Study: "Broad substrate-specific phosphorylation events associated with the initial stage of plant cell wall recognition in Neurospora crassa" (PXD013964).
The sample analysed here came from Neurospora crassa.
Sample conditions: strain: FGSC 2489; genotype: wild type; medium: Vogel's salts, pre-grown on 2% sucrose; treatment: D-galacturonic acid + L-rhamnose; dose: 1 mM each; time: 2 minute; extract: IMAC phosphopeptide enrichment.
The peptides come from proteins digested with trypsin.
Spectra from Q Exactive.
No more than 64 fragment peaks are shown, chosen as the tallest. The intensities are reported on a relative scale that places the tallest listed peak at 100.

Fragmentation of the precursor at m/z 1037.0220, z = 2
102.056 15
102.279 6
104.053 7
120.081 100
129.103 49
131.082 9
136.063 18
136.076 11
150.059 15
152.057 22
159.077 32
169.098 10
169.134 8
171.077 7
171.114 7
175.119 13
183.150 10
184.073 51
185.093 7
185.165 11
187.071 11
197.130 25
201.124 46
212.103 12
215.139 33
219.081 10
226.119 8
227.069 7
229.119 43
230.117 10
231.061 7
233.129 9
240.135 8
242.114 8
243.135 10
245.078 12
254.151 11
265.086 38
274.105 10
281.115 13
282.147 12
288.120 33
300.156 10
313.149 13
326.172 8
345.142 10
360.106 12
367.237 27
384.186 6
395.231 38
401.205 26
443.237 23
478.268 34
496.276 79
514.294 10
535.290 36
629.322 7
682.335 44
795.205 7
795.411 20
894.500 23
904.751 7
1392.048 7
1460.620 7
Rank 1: [Gln->pyro-Glu]-QAVITGELVEIITGATASADM
Posterior probability: 90%
Modified residues: cyclisation to pyroglutamate on the N-terminus; Elemental formula: C89H149N21O33S; Precursor error: -2.6 ppm; Matched intensity: 39%; Cleavages seen: 8 of 20; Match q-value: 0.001; From protein: ATP synthase subunit gamma (NCU09119, Q7S2M9); Organism: Neurospora crassa; Precursor neutral mass: 2072.029 Da; Order not fixed by the main ion series: Q1-V3, G6-E7, E10-A19
Interpreted peaks: Imm-E 102.056 | Imm-M 104.053 | y1 150.059 | a3 254.151 | y2 265.086 | internal-SAD 274.105 | b3 282.147 | internal-TGE 288.120 | internal-GEL 300.156 | internal-ASAD 345.142 | a4 367.237 | b4 395.231 | internal-ITGE 401.205 | b5-18 478.268 | b5 496.276 | b6-18 535.290 | b7 682.335 | b8 795.411 | b9 894.500